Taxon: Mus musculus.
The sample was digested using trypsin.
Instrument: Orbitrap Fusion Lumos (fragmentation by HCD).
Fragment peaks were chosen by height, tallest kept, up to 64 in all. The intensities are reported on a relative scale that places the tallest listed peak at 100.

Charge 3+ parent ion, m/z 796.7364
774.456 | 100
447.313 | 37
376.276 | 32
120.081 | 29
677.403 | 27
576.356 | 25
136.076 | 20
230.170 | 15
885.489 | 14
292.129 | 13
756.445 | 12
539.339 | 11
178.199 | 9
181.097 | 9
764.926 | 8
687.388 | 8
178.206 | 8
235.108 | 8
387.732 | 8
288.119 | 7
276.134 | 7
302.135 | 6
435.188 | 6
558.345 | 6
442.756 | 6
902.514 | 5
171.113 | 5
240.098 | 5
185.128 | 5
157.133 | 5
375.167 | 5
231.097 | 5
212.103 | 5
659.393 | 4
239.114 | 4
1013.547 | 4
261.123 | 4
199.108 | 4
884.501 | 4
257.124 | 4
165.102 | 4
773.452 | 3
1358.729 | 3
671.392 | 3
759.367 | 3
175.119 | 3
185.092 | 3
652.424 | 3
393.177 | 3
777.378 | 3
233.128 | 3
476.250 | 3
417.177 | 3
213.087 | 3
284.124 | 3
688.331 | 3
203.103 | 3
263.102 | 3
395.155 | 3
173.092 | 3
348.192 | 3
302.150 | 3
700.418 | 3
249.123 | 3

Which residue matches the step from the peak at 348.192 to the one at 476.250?
Gap 128.058: glutamine (Q), residue mass 128.059.

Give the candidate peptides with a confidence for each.
ALYQTEAFTADFQQPTEAK[TMT6plex]
Match probability: 0.99

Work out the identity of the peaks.
F immonium at 120.08 | Y immonium at 136.08 | a2 at 157.13 | int(PT-CO) at 171.11 | int(TA) at 173.09 | int(PT-H2O) at 181.10 | b2 at 185.13 | int(PT) at 199.11 | int(TE-CO) at 203.10 | int(TE-H2O) at 213.09 | cleaved tag at 230.17 | int(TE) at 231.10 | int(DF-CO) at 235.11 | int(FT) at 249.12 | int(QQ) at 257.12 | int(DF) at 263.10 | int(FQ) at 276.13 | int(TEA-H2O) at 284.12 | int(TAD) at 288.12 | int(YQ) at 292.13 | int(TEA) at 302.14 | b3 at 348.19 | int(YQT-H2O) at 375.17 | y1 at 376.28 | y5++ at 387.73 | int(YQT) at 393.18 | int(FTAD) at 435.19 | y6-H2O++ at 442.76 | y2 at 447.31 | b4 at 476.25 | y3-H2O at 558.35 | y3 at 576.36 | y4-H2O at 659.39 | y4 at 677.40 | b6-H2O at 688.33 | y5-H2O at 756.45 | b7-H2O at 759.37 | y5 at 774.46 | b7 at 777.38 | y6-H2O at 884.50 | y6-NH3 at 885.49 | y6 at 902.51 | y7-NH3 at 1013.55

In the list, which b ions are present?
b2, b3, b4 and b7.